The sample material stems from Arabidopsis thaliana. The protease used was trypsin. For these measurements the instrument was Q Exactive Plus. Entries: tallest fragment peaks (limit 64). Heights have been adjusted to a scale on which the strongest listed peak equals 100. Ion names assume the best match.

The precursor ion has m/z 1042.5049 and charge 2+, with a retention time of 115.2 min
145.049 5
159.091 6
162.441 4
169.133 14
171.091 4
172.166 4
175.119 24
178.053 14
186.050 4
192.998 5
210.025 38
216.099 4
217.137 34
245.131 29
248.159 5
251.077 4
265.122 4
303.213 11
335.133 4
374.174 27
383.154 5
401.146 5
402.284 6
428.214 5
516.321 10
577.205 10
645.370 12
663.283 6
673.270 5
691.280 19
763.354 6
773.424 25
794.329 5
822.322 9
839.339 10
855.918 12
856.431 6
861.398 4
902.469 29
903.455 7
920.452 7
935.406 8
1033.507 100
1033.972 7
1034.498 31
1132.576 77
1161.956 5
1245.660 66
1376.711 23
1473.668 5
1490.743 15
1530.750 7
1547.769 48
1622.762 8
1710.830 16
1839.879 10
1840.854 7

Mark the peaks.
ion	m/z
y1	175.119
a2	217.137
b2	245.131
y2	303.213
int. YGN	335.133
b3	374.174
y3	402.284
y4	516.321
y5	645.370
b6-NH3	691.280
y6	773.424
b7-NH3	822.322
b7	839.339
y14++	855.918
y7	902.469
b8-NH3	935.406
y8	1033.507
y9	1132.576
y10	1245.660
y11	1376.711
y12	1490.743
y13-NH3	1530.750
y13	1547.769
y14	1710.830
y15	1839.879

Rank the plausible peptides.
LMEYGNMLVMEQENVKR (0.99)

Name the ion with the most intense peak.
m/z 1033.507 is identified as y8, representing the last 8 residues (MEQENVKR), charge 1+.

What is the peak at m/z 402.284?
The annotation at m/z 402.284 is y3, which stands for the last 3 residues (VKR), charge 1+.

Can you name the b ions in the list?
b2, b3 and b7.